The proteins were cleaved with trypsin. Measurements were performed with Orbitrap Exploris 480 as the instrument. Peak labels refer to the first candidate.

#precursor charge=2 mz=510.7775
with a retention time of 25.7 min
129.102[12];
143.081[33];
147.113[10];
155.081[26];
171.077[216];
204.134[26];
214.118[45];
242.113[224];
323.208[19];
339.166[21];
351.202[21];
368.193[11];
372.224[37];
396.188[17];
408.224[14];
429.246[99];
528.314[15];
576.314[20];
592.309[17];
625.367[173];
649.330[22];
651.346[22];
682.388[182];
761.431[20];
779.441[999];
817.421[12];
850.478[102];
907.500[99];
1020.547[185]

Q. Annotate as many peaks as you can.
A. y1-H2O (129.102) | y1 (147.113) | b2 (155.081) | y2 (204.134) | a3 (214.118) | b3 (242.113) | b4 (339.166) | a5 (368.193) | b5 (396.188) | y6 (528.314) | y7 (625.367) | y8 (682.388) | y9 (779.441) | b10 (817.421) | prec (1020.547)

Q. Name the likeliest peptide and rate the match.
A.
1) PGSPGPAGPVGK, probability 99%